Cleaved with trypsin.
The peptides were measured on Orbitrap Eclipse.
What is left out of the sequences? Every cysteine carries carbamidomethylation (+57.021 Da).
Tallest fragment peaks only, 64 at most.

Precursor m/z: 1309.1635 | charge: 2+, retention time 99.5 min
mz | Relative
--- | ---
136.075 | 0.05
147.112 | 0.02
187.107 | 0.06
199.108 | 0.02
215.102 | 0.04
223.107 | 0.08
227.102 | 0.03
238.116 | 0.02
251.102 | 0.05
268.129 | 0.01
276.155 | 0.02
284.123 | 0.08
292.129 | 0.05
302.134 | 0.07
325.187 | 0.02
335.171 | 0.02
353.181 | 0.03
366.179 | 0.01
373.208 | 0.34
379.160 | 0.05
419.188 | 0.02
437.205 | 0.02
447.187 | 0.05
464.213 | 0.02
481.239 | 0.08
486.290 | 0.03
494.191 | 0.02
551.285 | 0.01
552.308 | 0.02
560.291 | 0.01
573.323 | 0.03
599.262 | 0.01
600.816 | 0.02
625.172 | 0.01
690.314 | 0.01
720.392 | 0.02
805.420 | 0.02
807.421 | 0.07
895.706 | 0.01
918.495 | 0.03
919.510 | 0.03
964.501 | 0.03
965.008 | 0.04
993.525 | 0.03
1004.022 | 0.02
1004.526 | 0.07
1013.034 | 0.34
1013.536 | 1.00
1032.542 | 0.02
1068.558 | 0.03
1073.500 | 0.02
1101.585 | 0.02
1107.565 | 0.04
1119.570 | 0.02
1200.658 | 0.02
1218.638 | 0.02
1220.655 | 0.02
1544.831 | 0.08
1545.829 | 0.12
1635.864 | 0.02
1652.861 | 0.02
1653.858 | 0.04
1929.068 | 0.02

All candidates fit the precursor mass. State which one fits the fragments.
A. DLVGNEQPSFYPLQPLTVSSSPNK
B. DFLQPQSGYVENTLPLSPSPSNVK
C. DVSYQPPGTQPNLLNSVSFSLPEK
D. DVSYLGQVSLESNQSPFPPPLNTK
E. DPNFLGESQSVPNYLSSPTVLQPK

C

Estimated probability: 99%
Peak annotations: 147.112 y1 | 276.155 y2 | 373.208 y3 | 486.290 y4 | 573.323 y5 | 720.392 y6 | 807.421 y7 | 993.525 y9 | 1107.565 y10 | 1220.655 y11 | 1544.831 y14 | 964.501 y18++ | 1013.034 y19++ | 215.102 b2 | 302.134 b3 | 690.314 b6 | 1073.500 b10 | 1004.022 y19-H2O++ | 1004.526 y19-NH3++ | 1068.558 y20-NH3++ | 284.123 b3-H2O | 447.187 b4-H2O | 187.107 a2 | 199.108 int PE-CO | 223.107 int SY-CO | 227.102 int PE | 251.102 int SY | 292.129 int YQ | 325.187 int PNL | 353.181 int PPGT | 379.160 int SYQ | 481.239 int PPGTQ | 136.075 immonium Y | 965.008 y18++ M+1 | 1545.829 y14 M+1